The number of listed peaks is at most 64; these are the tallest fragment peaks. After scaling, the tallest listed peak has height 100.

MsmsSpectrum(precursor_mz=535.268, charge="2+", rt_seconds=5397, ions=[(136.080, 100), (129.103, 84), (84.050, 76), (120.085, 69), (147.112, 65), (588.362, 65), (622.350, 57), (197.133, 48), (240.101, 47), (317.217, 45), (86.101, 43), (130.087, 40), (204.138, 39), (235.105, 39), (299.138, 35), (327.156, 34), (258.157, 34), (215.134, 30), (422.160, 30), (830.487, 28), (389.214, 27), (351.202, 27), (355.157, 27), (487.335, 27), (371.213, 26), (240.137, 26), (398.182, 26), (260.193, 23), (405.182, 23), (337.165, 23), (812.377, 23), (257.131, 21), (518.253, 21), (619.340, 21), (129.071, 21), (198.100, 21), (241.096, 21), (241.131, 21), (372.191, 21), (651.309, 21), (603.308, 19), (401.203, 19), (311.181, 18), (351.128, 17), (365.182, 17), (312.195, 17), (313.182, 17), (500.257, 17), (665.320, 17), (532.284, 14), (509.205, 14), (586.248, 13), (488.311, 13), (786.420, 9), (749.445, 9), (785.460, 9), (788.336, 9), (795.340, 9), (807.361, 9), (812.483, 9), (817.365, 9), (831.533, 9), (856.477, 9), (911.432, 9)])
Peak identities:
147.112 → y1
389.214 → y3
518.253 → y4
665.320 → y5
812.377 → y6
129.103 → y1-H2O
130.087 → y1-NH3
372.191 → y3-NH3
398.182 → y6-NH3(2+)
240.137 → b3-H2O
Potential peptides:
1. SAVFFEQNK, firm
Modifications: none
Elemental formula: C49H72N12O15
Monoisotopic mass: 1068.5240 Da

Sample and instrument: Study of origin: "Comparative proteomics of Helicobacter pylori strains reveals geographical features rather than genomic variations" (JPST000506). Sample conditions: organism: Helicobacter pylori. Enzyme used for proteolysis: trypsin.